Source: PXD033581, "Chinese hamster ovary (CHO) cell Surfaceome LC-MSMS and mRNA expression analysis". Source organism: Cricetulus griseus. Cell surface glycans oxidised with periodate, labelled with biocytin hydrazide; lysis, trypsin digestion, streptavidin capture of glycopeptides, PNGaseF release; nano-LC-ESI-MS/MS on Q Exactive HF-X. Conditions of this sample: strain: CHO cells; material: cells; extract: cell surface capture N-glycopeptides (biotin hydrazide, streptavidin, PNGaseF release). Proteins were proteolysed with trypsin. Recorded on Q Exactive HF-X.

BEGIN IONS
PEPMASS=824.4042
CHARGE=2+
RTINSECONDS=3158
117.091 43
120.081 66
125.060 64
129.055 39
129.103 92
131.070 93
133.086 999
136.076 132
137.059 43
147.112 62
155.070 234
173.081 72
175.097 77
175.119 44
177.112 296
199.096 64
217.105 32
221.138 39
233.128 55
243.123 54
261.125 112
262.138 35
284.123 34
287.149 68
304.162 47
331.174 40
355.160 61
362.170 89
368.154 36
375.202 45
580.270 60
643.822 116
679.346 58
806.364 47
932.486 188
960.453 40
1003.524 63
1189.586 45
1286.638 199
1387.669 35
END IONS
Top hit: YPTPGEAPGVVGNFN[+0.9840]K - fairly confident, 90% / YPTPGEAPGVVGN[+0.9840]FNK - doubtful, 5%
The fragments leave the site open.
Modifications: deamidation on N15
Formula: C75H110N18O24
Calculated monoisotopic mass: 1646.7940 Da
Precursor mass error: -0.1 ppm
Bonds covered: 9 of 15
From protein: P-type phospholipid transporter (Abca1, G3GTZ6)
Residues: 84-99
Observed mass: 1646.794 Da
Fragment ions (top candidate): 120.081 (imm F), 129.103 (y1-18), 136.076 (imm Y), 147.112 (y1), 233.128 (a2), 261.125 (b2), 262.138 (y2), 284.123 (int PGE), 355.160 (int PGEA), 362.170 (b3), 580.270 (y5), 643.822 (y13^2), 679.346 (y6), 932.486 (y9), 1003.524 (y10), 1189.586 (y12), 1286.638 (y13), 1387.669 (y14)